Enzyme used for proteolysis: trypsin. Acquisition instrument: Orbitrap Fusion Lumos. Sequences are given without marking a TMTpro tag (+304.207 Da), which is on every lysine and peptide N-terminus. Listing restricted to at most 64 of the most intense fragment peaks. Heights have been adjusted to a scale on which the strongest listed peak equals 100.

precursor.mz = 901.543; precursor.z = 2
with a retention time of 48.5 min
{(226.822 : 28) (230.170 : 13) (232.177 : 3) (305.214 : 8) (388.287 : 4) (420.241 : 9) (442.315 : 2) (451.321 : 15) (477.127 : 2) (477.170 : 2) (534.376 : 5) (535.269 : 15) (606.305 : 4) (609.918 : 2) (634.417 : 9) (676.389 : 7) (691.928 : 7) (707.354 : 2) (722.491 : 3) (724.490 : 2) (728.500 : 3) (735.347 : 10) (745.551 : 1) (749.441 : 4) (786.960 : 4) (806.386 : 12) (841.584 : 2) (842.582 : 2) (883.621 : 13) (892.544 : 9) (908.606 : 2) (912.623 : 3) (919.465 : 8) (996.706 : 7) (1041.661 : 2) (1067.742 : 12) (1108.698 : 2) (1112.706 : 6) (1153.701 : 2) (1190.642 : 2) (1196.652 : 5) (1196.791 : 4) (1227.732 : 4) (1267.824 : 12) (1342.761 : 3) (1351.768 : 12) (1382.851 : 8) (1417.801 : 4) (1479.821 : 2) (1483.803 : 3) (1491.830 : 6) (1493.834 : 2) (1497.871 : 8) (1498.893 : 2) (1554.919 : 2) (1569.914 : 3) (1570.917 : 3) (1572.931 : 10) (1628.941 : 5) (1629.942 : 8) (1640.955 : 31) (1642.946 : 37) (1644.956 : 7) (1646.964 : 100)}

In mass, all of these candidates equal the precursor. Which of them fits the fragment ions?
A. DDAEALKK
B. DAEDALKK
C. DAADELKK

A, which is DDAEALKK. Counting the matched b and y ions gives 18 for A, 13 for B and 10 for C.

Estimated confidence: 0.99
Peak assignments:
mz,ion
305.214,cleaved tag
420.241,b1
451.321,y1
534.376,y4^2
535.269,b2
606.305,b3
634.417,y6^2
676.389,b7^2
691.928,y7^2
707.354,a4
735.347,b4
806.386,b5
883.621,y2
892.544,precursor-H2O^2
919.465,b6
996.706,y3
1067.742,y4
1196.791,y5
1267.824,y6
1351.768,b7
1382.851,y7